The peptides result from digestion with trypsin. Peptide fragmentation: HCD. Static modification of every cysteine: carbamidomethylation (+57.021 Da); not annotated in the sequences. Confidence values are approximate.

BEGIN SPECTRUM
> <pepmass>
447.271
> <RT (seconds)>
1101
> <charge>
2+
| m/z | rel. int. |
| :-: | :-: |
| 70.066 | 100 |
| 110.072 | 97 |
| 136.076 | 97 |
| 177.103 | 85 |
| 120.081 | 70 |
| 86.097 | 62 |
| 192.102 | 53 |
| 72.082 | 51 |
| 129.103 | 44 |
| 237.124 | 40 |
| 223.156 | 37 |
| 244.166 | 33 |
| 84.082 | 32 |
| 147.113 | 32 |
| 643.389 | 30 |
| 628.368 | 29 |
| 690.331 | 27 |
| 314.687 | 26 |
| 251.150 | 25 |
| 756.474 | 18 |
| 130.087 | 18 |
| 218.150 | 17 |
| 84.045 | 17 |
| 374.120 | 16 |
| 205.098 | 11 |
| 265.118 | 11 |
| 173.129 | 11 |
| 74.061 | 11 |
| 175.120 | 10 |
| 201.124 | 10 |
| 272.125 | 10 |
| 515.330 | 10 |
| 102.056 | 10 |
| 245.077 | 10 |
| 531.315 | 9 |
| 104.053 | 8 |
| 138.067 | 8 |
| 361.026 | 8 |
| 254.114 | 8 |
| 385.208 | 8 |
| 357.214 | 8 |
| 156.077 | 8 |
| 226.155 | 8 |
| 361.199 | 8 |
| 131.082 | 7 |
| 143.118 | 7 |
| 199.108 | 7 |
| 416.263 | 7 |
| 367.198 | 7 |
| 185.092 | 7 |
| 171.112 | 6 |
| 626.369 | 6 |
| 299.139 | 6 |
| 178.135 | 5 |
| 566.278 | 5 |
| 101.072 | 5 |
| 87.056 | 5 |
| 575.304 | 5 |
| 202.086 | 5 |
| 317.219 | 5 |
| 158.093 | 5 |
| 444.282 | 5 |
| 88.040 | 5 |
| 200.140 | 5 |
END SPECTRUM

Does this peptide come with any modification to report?
Nope.

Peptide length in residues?
The peptide is 8 residues long.

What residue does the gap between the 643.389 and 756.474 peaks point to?
The gap comes to 113.085. The residue that fits is leucine or isoleucine (L/I), residue mass 113.084.

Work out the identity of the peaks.
y1 175.120
y4 416.263
y5 515.330
y6 643.389
y7 756.474
b2 251.150
y1-NH3 158.093
y6-NH3 626.369
b3-H2O 361.199
a2 223.156
immonium V 72.082
immonium Q-NH3 84.045
immonium L/I 86.097
immonium Q 101.072
immonium H 110.072

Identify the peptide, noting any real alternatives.
HLQVALGR
Chance of being right: 99%

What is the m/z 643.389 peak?
Peak at m/z 643.389, assigned y6: the last 6 residues (QVALGR), charge 1+.

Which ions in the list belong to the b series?
b2.

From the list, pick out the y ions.
y1, y4, y5, y6 and y7.

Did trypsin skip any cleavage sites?
No.